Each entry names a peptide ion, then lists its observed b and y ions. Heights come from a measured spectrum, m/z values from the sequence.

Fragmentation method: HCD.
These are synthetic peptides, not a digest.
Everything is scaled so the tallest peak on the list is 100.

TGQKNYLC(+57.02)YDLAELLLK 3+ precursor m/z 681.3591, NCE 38
147.1128 42 y1
159.0764 28 b2
260.1969 64 y2
287.1350 25 b3
346.6718 9 b6++
373.2809 50 y3
400.2680 3 y7++
403.2138 2 b7++
415.2299 13 b4
483.2291 3 b8++
486.3650 41 y4
529.2729 41 b5
615.4076 36 y5
622.2742 6 b10++
686.4447 75 y6
692.3362 100 b6
799.5287 43 y7
805.4203 56 b7
914.5557 53 y8
965.4509 13 b8
1077.6190 24 y9
1237.6497 11 y10
1243.5413 8 b10

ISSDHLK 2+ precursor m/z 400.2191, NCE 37
147.1128 43 y1
201.1234 23 b2
260.1969 45 y2
397.2558 100 y3
540.2413 41 b5
599.3148 32 y5
686.3468 71 y6

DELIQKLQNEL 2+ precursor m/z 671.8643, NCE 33
132.1019 5 y1
245.0768 100 b2
261.1445 1 y2
358.1609 49 b3
375.1874 4 y3
471.2449 7 b4
484.7742 1 b8++
503.2460 3 y4
599.3035 3 b5
606.3170 1 b10++
616.3301 2 y5
727.3985 4 b6
744.4250 11 y6
840.4825 6 b7
872.4836 11 y7
968.5411 6 b8
985.5677 7 y8
1082.5841 1 b9
1098.6517 1 y9

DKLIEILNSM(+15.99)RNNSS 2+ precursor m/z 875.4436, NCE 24
106.0499 4 y1
244.1292 29 b2
357.2133 47 b3
470.2973 48 b4
577.2689 17 y5
599.3399 36 b5
712.4240 57 b6
722.3848 28 b12++
724.3043 17 y6
753.8827 8 y13++
779.4063 63 b13++
811.3363 37 y7
817.9302 37 y14++
822.9223 100 b14++
825.5081 34 b7
925.3792 83 y8
939.5510 13 b8
1038.4633 65 y9
1151.5474 36 y10
1280.5900 49 y11
1393.6740 14 y12

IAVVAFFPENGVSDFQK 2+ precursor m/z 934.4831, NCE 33
147.1128 4 y1
185.1284 41 b2
275.1714 3 y2
284.1969 51 b3
383.2653 10 b4
422.2398 8 y3
454.3024 10 b5
537.2667 7 y4
560.7671 8 y10++
601.3708 9 b6
624.2988 26 y5
634.3013 4 y11++
723.3672 4 y6
748.4392 2 b7
780.3887 12 y7
894.4316 14 y8
1023.4742 5 y9
1120.5270 100 y10
1267.5953 36 y11
1414.6637 25 y12
1485.7009 18 y13
1584.7693 6 y14

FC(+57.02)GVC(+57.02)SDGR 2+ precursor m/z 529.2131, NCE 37
175.1190 8 y1
232.1404 64 y2
297.6187 3 y5++
308.1064 16 b2
347.1674 5 y3
365.1278 13 b3
434.1994 15 y4
455.6789 3 y8++
464.1962 1 b4
594.2300 53 y5
693.2985 15 y6
750.3199 100 y7
910.3506 19 y8

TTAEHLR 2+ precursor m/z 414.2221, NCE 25
175.1190 6 y1
203.1026 33 b2
288.2030 9 y2
313.1745 35 y5++
363.6983 49 y6++
425.2619 21 y3
554.3045 23 y4
625.3416 100 y5
726.3893 11 y6

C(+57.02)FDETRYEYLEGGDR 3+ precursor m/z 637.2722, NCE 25
175.1190 10 y1
308.1064 10 b2
323.6614 3 y6++
404.1888 22 y4
405.1931 1 y7++
423.1333 5 b3
486.6976 1 b7++
533.2314 28 y5
551.2189 13 b8++
629.2966 3 y10++
632.7506 13 b9++
646.3155 13 y6
679.8204 18 y11++
689.2926 3 b10++
744.3417 18 y12++
753.8139 1 b11++
801.8552 100 y13++
809.3788 11 y7
875.3893 24 y14++
1101.4305 9 b8
1264.4939 5 b9

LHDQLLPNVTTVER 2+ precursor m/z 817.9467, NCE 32
175.1190 9 y1
251.1503 38 b2
366.1772 13 b3
494.2358 14 b4
607.3198 23 b5
761.4046 8 y13++
818.4366 17 y7
915.4894 100 y8
1028.5735 29 y9
1141.6576 17 y10
1269.7162 21 y11
1384.7430 45 y12